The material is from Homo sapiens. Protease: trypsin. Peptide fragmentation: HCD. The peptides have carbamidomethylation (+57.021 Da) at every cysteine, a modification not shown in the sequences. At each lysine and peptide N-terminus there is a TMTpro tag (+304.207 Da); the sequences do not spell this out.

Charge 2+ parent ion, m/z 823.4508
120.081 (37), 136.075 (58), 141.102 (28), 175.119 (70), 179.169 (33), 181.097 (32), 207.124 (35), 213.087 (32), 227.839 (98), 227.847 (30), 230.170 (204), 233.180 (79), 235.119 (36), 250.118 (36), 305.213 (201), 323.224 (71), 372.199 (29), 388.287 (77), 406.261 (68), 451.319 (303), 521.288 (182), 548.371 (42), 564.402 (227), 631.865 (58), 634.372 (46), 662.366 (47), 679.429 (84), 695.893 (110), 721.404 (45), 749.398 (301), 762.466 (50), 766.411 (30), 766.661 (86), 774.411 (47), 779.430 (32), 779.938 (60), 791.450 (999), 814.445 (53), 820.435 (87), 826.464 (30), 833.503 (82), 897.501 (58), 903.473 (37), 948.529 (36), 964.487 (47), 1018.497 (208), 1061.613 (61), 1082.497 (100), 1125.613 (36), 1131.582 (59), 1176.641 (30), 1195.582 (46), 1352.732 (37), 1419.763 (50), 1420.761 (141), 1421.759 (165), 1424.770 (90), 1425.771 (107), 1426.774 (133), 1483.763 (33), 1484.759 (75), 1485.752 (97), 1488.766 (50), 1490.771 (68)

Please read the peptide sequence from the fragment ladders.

The precursor appears at m/z 823.4508 with charge 2+; its neutral mass is 1644.887 Da.

y ladder, read from the C-terminal end, beginning with water plus a proton (19.018):
y1 451.319: +432.301 = K(+304.21)
y2 564.402: +113.083 = L/I
y3 679.429: +115.027 = D
y4 826.464: +147.035 = M(+15.99)
y5 897.501: +71.037 = A
y7 1125.613: +228.112 = perhaps D + L/I, or E + V, or M + P (order unknown)
From: last y ion; to: whole peptide (MH+); difference: 520.28 = perhaps D + T, or E + S, after taking off the terminal +304.21 (order unknown)

Reading from the N-terminal end, the b series starts at a proton (1.007):
b1 406.261: +405.254 = T with the terminal +304.21
b2 521.288: +115.027 = D
b3 634.372: +113.084 = L/I
b4 749.398: +115.026 = D
b5 820.435: +71.037 = A
b7 1082.497: +262.062 = perhaps D + M(+15.99), or M + M (order unknown)
b8 1195.582: +113.085 = L/I
MH+ minus water minus the last b ion: 432.30 = K(+304.21)

The assignment is TDLDAM[Oxidation]DIK, and calculation gives its mass as 1644.889 Da. The ladders do not distinguish L from I.

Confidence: high
Fragment ions:
791.450	precursor-CH4SO^2
451.319	y1
749.398	b4
564.402	y2
1018.497	b7-CH4SO
305.213	intact tag
521.288	b2
1082.497	b7
820.435	b5
679.429	y3
833.503	y5-CH4SO
406.261	b1
1061.613	y7-CH4SO
1131.582	b8-CH4SO
897.501	y5
814.445	precursor-H2O^2
762.466	y4-CH4SO
634.372	b3
1195.582	b8
721.404	a4
903.473	b6-CH4SO
1125.613	y7
948.529	y6-CH4SO
1176.641	y8-CH4SO
826.464	y4